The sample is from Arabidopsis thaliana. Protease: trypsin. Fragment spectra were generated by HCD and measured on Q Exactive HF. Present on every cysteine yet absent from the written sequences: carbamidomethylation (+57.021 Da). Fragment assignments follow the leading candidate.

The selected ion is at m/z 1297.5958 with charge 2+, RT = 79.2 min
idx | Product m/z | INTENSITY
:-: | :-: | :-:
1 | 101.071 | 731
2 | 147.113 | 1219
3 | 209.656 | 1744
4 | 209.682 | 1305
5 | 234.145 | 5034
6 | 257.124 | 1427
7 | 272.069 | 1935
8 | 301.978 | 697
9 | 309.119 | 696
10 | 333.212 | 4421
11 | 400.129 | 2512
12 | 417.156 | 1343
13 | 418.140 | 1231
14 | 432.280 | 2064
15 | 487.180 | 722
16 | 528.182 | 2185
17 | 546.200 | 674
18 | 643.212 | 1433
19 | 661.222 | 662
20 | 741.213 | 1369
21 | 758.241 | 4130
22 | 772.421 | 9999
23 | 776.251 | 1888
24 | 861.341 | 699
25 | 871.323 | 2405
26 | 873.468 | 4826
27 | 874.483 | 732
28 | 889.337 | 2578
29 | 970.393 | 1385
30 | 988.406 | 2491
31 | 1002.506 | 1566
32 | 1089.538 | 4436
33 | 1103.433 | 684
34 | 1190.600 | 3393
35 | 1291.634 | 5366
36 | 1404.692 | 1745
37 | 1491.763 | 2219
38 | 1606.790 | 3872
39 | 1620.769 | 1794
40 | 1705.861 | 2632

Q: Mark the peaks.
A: 147.113: y1, 234.145: y2, 333.212: y3, 432.280: y4, 772.421: y7, 873.468: y8, 1002.506: y9, 1089.538: y10, 1190.600: y11, 1291.634: y12, 1491.763: y14, 1606.790: y15, 1705.861: y16, 418.140: b3, 546.200: b4, 661.222: b5, 776.251: b6, 889.337: b7, 988.406: b8, 1103.433: b9, 272.069: b2-H2O, 400.129: b3-H2O, 528.182: b4-H2O, 643.212: b5-H2O, 758.241: b6-H2O, 871.323: b7-H2O, 970.393: b8-H2O, 861.341: a7, 257.124: internal-QQ, 417.156: internal-CQQ, 487.180: internal-QQDD, 101.071: Q immonium

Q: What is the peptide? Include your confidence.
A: ECQQDDIVDSLTTSETPNEVVSK [99%]

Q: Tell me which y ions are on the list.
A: y1, y2, y3, y4, y7, y8, y9, y10, y11, y12, y14, y15 and y16.